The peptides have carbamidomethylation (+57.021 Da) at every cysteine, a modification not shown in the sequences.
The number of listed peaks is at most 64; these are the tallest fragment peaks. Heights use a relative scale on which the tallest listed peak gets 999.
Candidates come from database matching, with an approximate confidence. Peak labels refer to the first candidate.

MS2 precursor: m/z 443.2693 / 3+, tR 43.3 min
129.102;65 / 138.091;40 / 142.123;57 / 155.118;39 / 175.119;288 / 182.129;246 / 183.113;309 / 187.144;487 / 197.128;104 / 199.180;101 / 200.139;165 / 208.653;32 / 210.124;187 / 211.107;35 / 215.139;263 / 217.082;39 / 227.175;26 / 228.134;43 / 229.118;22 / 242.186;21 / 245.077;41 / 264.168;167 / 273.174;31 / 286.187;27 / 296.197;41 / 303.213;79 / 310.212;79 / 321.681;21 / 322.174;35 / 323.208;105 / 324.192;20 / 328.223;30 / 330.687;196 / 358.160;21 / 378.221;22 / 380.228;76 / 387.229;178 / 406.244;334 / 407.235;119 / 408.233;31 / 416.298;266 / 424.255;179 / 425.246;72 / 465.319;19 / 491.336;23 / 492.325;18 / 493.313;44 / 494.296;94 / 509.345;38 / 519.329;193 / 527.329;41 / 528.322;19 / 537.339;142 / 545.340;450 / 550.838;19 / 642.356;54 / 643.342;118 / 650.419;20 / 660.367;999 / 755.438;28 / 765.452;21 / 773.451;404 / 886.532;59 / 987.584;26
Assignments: y5 660.367, internal IT-CO 187.144, y4 545.340, y6 773.451, y1 175.119, y3 416.298, internal IT 215.139, y5²⁺ 330.687, b2-H2O 210.124, b4-H2O 424.255, y6²⁺ 387.229, y4-H2O²⁺ 264.168, a2 200.139, b5-H2O 537.339, y5-NH3 643.342, b3-H2O 323.208, internal IT-H2O 197.128, internal LL-CO 199.180, y8²⁺ 494.296, internal ITL-H2O 310.212, y2 303.213, y7 886.532, y5-H2O 642.356, b2 228.134, internal N(+0.98)E 245.077, y4-H2O 527.329, internal N(+0.98)E-CO 217.082, b2-NH3 211.107, y5-NH3²⁺ 322.174, y3²⁺ 208.653, y4²⁺ 273.174, internal ITL 328.223, y6-H2O 755.438, y2-NH3 286.187, internal LL 227.175, y8 987.584, internal LN(+0.98) 229.118, y6-H2O²⁺ 378.221, y5-H2O²⁺ 321.681, internal LN(+0.98)E 358.160, b7-H2O 765.452, internal LK 242.186, b6-H2O 650.419, b3-NH3 324.192, y9²⁺ 550.838
Top candidate: QVITLLN(+0.98)ELKR
Confidence: 0.99
Molecular formula: C59H106N16O18
Monoisotopic mass: 1326.7871 Da
Intensity explained: 76%
Protein's organism: Homo sapiens
Measured neutral mass: 1326.786 Da
Stretches of unproven order: Q1-V2

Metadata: The material is from Homo sapiens. Digestion of the proteins employed trypsin. Fragmentation method: HCD.